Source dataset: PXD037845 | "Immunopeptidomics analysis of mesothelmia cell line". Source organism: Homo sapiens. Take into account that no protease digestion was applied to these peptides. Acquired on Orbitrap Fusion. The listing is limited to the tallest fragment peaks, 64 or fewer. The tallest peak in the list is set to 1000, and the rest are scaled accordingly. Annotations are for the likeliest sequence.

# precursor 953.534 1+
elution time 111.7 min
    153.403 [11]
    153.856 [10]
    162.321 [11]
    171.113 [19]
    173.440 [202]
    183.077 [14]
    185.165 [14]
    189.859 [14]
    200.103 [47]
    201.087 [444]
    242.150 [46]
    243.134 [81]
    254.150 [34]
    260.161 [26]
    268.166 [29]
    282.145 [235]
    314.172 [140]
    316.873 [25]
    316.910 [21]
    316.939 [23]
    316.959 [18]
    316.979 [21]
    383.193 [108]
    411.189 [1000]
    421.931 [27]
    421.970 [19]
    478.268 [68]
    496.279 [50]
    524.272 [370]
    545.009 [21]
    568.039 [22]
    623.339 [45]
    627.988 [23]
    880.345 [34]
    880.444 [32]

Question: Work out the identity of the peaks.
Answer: 171.11 (int. VA), 183.08 (int. AE-18), 200.10 (int. AQ), 201.09 (int. AE), 242.15 (y2-18), 243.13 (int. EL), 254.15 (a3), 260.16 (y2), 282.15 (b3), 314.17 (int. AEL), 383.19 (a4), 411.19 (b4), 496.28 (a5), 524.27 (b5), 623.34 (b6)

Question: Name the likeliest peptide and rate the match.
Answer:
#1 (pyro)-QVAELVAQL: almost certain

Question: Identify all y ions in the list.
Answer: y2.

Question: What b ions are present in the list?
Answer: b3, b4, b5 and b6.

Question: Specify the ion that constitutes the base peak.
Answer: The m/z 411.189 peak is b4, meaning the first 4 residues (QVAE), charge 1+.

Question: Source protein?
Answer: Disheveled-associated activator of morphogenesis 2 (DAAM2, Q86T65), residues 503 to 511.